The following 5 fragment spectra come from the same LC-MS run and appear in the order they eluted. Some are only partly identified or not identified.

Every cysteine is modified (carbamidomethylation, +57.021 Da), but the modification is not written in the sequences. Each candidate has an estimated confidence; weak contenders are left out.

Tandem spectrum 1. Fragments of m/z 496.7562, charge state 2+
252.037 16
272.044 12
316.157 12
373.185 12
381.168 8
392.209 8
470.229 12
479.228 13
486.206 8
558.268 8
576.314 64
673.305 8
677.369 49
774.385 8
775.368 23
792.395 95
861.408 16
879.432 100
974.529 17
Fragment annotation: 316.157 is b3; 373.185 is y3-NH3; 576.314 is y5; 677.369 is y6; 774.385 is y7-H2O; 775.368 is y7-NH3; 792.395 is y7; 861.408 is y8-H2O; 879.432 is y8
Candidate peptides:
1. LSDTSVQSR - 0.95
Mods: none
Bond coverage: 4 of 8
Residues the ladder does not order: S5-R9

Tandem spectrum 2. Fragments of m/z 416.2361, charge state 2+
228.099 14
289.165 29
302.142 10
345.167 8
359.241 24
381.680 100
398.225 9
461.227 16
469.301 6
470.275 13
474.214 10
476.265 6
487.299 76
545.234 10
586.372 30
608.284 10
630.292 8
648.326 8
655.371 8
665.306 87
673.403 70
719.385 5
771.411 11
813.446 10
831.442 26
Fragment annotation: 228.099 is b3-H2O; 359.241 is y3; 470.275 is y4-NH3; 487.299 is y4; 586.372 is y5; 673.403 is y6
Candidate peptides:
1. GTSVQAIR - 0.95
Mods: none
Bond coverage: 4 of 7
Residues the ladder does not order: G1-T2, A6-R8

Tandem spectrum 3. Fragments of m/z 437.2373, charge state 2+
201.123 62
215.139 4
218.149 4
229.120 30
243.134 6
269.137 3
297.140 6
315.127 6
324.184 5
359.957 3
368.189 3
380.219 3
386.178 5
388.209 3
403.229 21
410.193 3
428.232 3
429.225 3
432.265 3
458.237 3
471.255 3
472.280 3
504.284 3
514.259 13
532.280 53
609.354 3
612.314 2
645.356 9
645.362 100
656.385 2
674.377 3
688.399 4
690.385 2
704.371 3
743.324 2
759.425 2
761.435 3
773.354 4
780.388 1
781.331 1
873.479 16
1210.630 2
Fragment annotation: 201.123 is a2; 215.139 is LE-CO internal; 218.149 is y2; 229.120 is b2; 243.134 is LE internal; 403.229 is y4; 428.232 is prec-H2O++; 514.259 is y5-H2O; 532.280 is y5; 645.356 is y6
Candidate peptides:
1. DLLEGQAK - 0.70

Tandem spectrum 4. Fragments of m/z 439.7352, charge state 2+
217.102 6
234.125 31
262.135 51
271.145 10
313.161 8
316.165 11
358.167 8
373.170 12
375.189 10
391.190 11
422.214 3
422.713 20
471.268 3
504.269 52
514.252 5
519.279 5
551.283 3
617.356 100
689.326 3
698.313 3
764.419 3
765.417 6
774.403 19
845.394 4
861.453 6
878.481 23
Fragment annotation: 234.125 is a2; 262.135 is y2; 373.170 is y3-H2O; 471.268 is b4-NH3; 504.269 is y4; 617.356 is y5; 764.419 is y6
Candidate peptides:
1. NFLLEDK - 0.85
Mods: none
Bond coverage: 4 of 6
Residues the ladder does not order: L4-E5, D6-K7

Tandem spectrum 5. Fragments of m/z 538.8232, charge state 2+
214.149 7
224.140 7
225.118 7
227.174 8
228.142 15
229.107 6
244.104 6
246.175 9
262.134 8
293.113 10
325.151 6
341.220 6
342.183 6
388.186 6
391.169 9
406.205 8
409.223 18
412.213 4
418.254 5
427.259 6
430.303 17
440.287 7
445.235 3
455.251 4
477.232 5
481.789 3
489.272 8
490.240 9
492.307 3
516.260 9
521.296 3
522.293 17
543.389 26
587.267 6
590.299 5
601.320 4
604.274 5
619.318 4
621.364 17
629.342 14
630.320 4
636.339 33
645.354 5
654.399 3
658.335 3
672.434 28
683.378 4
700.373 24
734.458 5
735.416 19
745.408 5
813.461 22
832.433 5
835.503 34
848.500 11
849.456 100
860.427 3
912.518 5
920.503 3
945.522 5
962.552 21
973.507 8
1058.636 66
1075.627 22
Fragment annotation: 224.140 is b2-H2O; 388.186 is b3-NH3; 418.254 is y7++; 427.259 is EIAL internal; 430.303 is y4; 543.389 is y5; 629.342 is b5-H2O; 630.320 is b5-NH3; 672.434 is y6; 700.373 is b6-H2O; 813.461 is b7-H2O; 835.503 is y7; 912.518 is b8-H2O
Candidate peptides:
1. QLYEIALVK - 0.90
Mods: none
Bond coverage: 4 of 8
Residues the ladder does not order: Q1-L2, A6-K9
Likely interfering peptide: LLNVFNEVK (2+, m/z 538.32): 341.220 is b3; 440.287 is b4; 489.272 is y4; 636.339 is y5; 849.456 is y7

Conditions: This one is from Xenopus laevis. The study asks which chromatin-bound and nuclear proteins interact with Polo-like kinase 1 during unperturbed DNA replication in Xenopus egg extracts. Sperm nuclei replicated in extract for 15 or 60 minutes were cross-linked, their chromatin was sheared, and it was immunoprecipitated with anti-Plk1 or pre-immune control serum before shotgun proteomics. Conditions of this sample: material: chromatin immunoprecipitate from sperm nuclei replicated in egg extract; extract: formaldehyde cross-linked chromatin immunoprecipitation, in-gel tryptic digest. Digested with trypsin. Acquisition instrument: TripleTOF 4600.